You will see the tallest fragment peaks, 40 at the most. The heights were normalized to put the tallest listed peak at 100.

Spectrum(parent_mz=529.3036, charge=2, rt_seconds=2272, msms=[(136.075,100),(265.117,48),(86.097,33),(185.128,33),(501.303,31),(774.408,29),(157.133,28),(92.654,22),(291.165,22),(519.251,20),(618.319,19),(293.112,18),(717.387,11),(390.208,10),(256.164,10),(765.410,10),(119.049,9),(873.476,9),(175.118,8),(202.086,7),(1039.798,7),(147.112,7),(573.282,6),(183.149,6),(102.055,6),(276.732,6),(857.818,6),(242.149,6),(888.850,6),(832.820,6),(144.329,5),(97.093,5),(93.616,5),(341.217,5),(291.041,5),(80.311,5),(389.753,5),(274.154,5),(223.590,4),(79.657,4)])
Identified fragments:
175.118: y1+
390.208: y3+
519.251: y4+
618.319: y5+
717.387: y6+
774.408: y7+
873.476: y8+
185.128: b2+
341.217: b4+
157.133: a2+
256.164: int. VGV
86.097: Imm-L/I
102.055: Imm-E
Hits:
1) LAVGVVEQSR (0.99)
PTMs: none
Bonds covered: 7 of 9
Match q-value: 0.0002
Order taken from the database: L1-A2, Q8-S9

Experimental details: Sample organism: Sparus aurata. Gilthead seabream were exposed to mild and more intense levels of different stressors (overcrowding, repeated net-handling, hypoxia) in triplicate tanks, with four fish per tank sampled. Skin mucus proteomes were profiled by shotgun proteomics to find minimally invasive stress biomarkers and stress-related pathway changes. Experimental condition: material: skin mucus; treatment: hypoxia. Protease for the digest: trypsin. What were the spectra measured on? Q Exactive.